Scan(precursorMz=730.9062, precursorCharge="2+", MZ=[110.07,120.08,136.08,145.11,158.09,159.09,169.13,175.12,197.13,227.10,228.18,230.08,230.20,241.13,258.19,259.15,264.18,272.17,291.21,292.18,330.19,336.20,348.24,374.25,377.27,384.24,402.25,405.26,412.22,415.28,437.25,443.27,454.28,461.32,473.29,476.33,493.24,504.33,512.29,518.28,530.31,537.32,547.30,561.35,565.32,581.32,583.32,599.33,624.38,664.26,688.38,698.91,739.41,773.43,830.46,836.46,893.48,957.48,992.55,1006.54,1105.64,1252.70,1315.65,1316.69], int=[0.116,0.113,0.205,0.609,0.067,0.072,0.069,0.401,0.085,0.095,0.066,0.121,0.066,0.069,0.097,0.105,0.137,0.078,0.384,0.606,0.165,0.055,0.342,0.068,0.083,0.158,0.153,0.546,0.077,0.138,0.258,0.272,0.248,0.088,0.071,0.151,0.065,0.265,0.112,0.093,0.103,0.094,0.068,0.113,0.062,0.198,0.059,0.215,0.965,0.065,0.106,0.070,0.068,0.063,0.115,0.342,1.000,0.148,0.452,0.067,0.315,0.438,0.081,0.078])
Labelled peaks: 893.48 -> y9-CH4SO, 624.38 -> y6-CH4SO, 145.11 -> whole tag, 292.18 -> b1, 405.26 -> b2, 992.55 -> y10-CH4SO, 175.12 -> y1, 836.46 -> y8-CH4SO, 1105.64 -> y11-CH4SO, 504.33 -> b3, 454.28 -> y4-CH4SO, 476.33 -> a3, 957.48 -> y9, 264.18 -> a1, 830.46 -> b7, 561.35 -> b4, 120.08 -> immonium F, 688.38 -> y6, 518.28 -> y4, 377.27 -> a2, 698.91 -> parent-CH4SO^2+, 739.41 -> y7-CH4SO, 158.09 -> y1-NH3, 773.43 -> b6
Call: [iTRAQ4plex]-FLVGPDGIPVM[Oxidation]R - near certain, 99%
Mods: an iTRAQ 4-plex tag on the N-terminus and oxidation on M11; Monoisotopic mass: 1459.7979 Da; Cleavages seen: 8 of 11; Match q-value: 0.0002; Measured neutral mass: 1459.798 Da; Order not shown by the fragments: P5-D6, P9-M11

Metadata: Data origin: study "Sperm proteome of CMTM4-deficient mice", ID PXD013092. The origin of the sample is Mus musculus. Experimental condition: material: sperm; itraq mix: Cmtm4 knockout and wild type. Proteolysis: trypsin. The experiment used Q Exactive as its mass spectrometer.